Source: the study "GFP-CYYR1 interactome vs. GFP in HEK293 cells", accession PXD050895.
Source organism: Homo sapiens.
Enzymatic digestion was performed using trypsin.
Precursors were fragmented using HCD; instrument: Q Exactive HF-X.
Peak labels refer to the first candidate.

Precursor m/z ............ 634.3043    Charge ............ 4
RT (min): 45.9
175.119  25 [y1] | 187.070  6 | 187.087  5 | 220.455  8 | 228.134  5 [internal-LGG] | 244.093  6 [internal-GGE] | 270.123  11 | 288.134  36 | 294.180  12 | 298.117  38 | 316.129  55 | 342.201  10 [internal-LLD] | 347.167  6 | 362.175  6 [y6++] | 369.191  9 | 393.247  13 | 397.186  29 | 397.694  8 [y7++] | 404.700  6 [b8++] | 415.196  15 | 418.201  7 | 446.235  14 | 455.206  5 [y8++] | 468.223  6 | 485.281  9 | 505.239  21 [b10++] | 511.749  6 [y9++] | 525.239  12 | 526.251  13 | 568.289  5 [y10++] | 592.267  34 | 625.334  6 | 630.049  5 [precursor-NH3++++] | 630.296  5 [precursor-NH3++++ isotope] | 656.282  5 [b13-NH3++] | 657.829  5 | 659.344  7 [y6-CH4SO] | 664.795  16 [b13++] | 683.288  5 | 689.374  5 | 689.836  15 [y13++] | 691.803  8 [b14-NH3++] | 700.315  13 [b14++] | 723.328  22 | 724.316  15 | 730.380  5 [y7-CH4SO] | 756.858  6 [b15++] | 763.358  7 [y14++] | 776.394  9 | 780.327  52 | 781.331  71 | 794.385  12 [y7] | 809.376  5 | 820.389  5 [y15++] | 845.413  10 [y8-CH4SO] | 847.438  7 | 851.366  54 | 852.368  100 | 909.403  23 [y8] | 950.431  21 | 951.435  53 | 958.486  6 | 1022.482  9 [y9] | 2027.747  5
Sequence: HGKELGGESNFGDALLDAGESM(+15.99)KR
Conf.: probable
Alternatives: -
PTMs: oxidation on M22 | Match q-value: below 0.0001 | Protein match: Endophilin-A2 (SH3GL1, Q99961) | Location: 100-123 | Measured neutral mass: 2533.188 Da | Residues whose order the peaks leave open: H1-E8, G12-D13, G19-K23